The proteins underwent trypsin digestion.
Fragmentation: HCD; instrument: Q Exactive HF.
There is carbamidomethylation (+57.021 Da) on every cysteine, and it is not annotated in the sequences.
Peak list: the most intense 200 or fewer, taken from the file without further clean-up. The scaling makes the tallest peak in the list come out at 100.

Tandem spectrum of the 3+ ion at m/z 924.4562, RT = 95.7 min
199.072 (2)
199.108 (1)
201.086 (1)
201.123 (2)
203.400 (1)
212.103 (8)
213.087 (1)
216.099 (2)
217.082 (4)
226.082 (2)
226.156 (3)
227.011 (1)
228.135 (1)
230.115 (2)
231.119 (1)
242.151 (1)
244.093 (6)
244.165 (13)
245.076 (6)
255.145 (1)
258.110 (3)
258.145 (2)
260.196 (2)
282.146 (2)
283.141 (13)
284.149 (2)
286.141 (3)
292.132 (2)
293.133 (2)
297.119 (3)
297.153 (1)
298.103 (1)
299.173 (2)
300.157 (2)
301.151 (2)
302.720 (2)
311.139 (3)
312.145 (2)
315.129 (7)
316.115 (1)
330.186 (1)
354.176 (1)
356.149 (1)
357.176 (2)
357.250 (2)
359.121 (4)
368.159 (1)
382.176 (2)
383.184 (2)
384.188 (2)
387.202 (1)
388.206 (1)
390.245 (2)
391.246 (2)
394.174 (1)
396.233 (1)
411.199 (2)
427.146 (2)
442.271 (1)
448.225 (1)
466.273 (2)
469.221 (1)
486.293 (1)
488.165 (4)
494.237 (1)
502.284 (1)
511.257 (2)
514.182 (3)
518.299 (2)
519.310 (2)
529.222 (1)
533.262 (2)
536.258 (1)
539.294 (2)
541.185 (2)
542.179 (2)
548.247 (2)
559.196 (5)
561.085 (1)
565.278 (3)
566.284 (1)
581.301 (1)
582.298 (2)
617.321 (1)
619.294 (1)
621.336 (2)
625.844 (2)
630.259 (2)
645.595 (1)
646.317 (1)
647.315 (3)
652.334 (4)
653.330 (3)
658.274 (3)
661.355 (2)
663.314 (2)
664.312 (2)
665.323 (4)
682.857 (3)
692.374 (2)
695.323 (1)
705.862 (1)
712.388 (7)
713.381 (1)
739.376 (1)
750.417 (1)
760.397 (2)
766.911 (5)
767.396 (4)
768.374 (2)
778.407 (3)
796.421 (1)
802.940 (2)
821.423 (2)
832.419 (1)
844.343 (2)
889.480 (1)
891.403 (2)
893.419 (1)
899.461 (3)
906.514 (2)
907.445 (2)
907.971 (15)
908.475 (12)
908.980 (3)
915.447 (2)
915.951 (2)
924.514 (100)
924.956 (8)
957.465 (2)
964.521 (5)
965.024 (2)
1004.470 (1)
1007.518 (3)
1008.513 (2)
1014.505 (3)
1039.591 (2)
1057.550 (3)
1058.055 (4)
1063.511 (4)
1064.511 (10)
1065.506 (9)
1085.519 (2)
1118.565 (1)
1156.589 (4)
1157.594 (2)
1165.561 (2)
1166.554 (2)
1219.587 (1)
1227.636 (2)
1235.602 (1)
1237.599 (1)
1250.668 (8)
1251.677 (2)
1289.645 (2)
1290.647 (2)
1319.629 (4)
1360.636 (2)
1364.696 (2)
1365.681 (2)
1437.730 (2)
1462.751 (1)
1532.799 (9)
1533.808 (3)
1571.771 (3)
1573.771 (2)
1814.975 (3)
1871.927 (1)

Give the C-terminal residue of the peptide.
The residue is lysine (K).

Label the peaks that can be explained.
y2 +PK at 244.165 | y3 +I at 357.250 | y4 +E at 486.293 | y6 +PE at 712.388 | y9 +AQK at 1039.591 | y11 +PN at 1250.668 | y11^2 at 625.844 | y12^2 +A at 661.355 | y14 +PN at 1532.799 | y14^2 at 766.911 | y17 +PNA at 1814.975 | y17^2 at 907.971 | y18^2 +I at 964.521 | y20^2 +AD at 1057.550 | b2 +DE at 245.076 | b3 +N at 359.121 | b4 +E at 488.165 | b5 +A at 559.196 | b6 +V at 658.274 | b8 +AD at 844.343 | y2-18 at 226.156 | y11-17^2 at 617.321 | y17-17^2 at 899.461 | b5-18 at 541.185 | b5-17 at 542.179 | a2 at 217.082 | internal AVA at 242.151 | internal EAV-18 at 282.146 | internal PNA at 283.141 | internal VAD at 286.141 | internal NEA-18 at 297.119 | internal EAV at 300.157 | internal NEA at 315.129 | internal APNA at 354.176 | internal AVAD at 357.176 | internal PNAQ at 411.199 | internal PNAPN at 494.237 | internal PNAQK at 539.294 | internal PNAPNA at 565.278 | internal PEEIP at 566.284 | y17^2 M+1 at 908.475 | y17^2 M+2 at 908.980 | y18^2 M+1 at 965.024 | y20^2 M+1 at 1058.055 | y11 M+1 at 1251.677 | y14 M+1 at 1533.808

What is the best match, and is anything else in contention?
DENEAVADIPNAPNAPNAQKPEEIPK
Estimated confidence: very high

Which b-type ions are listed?
b2, b3, b4, b5, b6 and b8.

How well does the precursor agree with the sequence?
Compared with the calculated m/z (924.4543), the error amounts to +2.1 ppm.